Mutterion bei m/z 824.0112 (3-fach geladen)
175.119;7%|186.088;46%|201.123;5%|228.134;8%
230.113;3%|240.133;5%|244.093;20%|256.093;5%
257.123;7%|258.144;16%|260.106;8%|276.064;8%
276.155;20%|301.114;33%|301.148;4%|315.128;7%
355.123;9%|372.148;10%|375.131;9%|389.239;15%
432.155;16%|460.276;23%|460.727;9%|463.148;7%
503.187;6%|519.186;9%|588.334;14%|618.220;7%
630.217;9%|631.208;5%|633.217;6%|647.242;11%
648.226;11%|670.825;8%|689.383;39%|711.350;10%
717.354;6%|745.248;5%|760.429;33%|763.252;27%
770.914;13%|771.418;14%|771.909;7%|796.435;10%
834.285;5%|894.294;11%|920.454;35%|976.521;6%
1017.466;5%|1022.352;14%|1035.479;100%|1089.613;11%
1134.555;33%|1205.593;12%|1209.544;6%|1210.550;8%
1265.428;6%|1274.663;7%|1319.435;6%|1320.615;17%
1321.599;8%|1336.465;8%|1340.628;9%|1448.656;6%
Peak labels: 276.155 y2 | 389.239 y3 | 460.276 y4 | 588.334 y5 | 689.383 y6 | 760.429 y7 | 920.454 y8 | 460.727 y8(2+) | 1035.479 y9 | 1134.555 y10 | 1205.593 y11 | 1320.615 y12 | 1448.656 y13 | 186.088 b2 | 301.114 b3 | 432.155 b4 | 519.186 b5 | 648.226 b6 | 763.252 b7 | 894.294 b8 | 1022.352 b9 | 1265.428 b11 | 1336.465 b12 | 258.144 y2-H2O | 1017.466 y9-H2O | 630.217 b6-H2O | 631.208 b6-NH3 | 745.248 b7-H2O | 1319.435 b12-NH3 | 230.113 internal-TQ | 244.093 internal-QD | 257.123 internal-QQ | 260.106 internal-MQ | 276.064 internal-DC(cam) | 301.148 internal-ATQ | 315.128 internal-QDA | 372.148 internal-QQD | 375.131 internal-DMQ | 463.148 internal-DMSE
Assignment: NADMSEDMQQDAVDC(cam)ATQAIEK
Confidence in the match: near certain
PTMs: carbamidomethylation on C15
Formula: C96H156N28O42S3
Monoisotopic mass: 2469.0094 Da
Precursor mass error: +1.0 ppm
Explained intensity: 77%
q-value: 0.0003
Protein match: Dynein light chain (PSYICH_LOCUS184, A0A9P0G760)
Neutral mass: 2469.012 Da

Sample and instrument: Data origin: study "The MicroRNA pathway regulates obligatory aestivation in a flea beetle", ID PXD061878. The analysed material came from Psylliodes chrysocephalus. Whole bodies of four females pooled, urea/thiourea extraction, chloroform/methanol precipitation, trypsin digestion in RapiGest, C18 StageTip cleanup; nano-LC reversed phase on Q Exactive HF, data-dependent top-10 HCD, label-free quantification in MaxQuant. Experimental condition: material: whole body, adult females (pool of 4). Proteolytic enzyme: trypsin. For these spectra the fragmentation method was HCD.